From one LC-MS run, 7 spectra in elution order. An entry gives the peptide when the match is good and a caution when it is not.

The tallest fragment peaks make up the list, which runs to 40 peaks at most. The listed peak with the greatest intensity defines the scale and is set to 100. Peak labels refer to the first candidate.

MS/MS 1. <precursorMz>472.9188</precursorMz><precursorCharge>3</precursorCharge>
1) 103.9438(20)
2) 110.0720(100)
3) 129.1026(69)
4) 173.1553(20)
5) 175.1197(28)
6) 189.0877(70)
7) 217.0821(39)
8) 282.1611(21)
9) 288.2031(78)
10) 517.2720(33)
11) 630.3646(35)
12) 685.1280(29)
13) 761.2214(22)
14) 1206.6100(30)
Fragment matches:
y(1)	175.1197
a(2)	189.0877
b(2)	217.0821
y(2)	288.2031
y(4)	517.2720
y(5)	630.3646
Possible identities: {"SEADKQKINDLR": 0.90}
Modifications: none
Molecular formula: C58H101N19O22
Error: -1.6 ppm
Matched intensity: 48%
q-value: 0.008
Protein's organism: Leishmania tarentolae
Measured neutral mass: 1415.735 Da

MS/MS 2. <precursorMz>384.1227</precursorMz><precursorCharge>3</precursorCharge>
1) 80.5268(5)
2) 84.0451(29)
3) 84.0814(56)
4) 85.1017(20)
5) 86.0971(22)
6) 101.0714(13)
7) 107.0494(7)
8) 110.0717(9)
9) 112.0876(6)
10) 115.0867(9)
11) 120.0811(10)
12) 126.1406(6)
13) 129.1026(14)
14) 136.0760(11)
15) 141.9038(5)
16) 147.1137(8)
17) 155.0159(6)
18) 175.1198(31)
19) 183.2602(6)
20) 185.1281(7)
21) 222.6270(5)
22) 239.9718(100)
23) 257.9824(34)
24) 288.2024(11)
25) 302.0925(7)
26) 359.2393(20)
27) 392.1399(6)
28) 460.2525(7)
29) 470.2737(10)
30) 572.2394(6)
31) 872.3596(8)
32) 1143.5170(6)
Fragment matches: none
Possible identities: unknown
Measured neutral mass: 1149.346 Da

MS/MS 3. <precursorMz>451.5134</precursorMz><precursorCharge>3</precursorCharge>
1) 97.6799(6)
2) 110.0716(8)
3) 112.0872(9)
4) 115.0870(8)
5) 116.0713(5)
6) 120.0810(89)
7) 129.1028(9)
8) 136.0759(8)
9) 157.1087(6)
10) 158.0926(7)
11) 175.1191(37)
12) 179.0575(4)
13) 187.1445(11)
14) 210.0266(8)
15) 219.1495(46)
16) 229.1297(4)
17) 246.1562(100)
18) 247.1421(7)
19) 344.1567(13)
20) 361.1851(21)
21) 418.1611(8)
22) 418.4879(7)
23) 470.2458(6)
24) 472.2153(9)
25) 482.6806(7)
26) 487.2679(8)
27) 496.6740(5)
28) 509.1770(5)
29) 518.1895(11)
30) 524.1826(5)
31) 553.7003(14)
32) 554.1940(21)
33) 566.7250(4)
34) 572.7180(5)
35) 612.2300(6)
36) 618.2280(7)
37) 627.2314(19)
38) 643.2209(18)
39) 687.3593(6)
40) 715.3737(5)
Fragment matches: none
Possible identities: no reliable match
Measured neutral mass: 1351.518 Da

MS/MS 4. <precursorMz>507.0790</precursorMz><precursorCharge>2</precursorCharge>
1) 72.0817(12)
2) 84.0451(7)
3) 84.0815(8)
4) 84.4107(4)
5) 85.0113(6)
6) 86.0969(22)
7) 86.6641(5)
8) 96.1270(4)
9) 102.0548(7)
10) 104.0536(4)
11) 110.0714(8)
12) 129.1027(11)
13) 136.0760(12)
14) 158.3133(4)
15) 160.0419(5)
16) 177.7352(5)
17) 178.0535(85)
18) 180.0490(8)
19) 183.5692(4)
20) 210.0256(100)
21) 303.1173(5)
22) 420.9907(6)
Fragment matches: none
Possible identities: no peptide assigned
Measured neutral mass: 1012.143 Da

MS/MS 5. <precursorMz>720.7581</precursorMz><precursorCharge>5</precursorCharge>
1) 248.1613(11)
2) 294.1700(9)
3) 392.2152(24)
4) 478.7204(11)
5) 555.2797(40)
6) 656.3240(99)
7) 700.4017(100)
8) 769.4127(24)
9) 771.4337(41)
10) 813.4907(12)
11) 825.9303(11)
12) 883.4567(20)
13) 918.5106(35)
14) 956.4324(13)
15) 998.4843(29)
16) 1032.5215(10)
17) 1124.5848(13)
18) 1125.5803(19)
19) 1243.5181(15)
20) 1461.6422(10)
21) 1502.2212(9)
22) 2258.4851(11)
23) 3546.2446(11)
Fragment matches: none
Possible identities: no reliable match
Measured neutral mass: 3598.754 Da

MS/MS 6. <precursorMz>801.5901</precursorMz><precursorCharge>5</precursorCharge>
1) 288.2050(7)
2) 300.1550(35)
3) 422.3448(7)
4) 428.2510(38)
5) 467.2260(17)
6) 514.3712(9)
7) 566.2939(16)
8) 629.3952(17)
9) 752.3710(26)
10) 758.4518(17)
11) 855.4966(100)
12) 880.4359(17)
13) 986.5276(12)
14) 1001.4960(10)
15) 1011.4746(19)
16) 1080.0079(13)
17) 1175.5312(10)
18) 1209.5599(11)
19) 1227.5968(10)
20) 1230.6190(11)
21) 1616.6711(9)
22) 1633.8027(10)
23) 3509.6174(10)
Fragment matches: none
Possible identities: unidentified
Measured neutral mass: 4002.914 Da
Several fragments fit a peptide of similar m/z: EISDTLRGEPGAYMQWVYER [z=3] - y(3) 467.2260, y(4) 566.2939, y(5) 752.3710, y(6) 880.4359, b(9) 1001.4960, y(7) 1011.4746

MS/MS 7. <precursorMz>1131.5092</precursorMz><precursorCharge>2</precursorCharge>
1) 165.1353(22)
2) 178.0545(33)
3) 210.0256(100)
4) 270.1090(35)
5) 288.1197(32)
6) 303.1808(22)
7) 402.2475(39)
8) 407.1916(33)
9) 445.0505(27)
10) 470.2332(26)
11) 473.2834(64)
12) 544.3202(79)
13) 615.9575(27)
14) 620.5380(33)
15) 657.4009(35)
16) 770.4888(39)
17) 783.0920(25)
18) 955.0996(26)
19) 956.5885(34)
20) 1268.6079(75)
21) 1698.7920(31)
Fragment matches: none
Possible identities: none found
Measured neutral mass: 2261.004 Da

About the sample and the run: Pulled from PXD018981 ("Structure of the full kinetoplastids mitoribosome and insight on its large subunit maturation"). Species listed for the study: Leishmania tarentolae and Trypanosoma cruzi cruzi. Proteolytic enzyme: trypsin. The mass spectrometer was Q Exactive.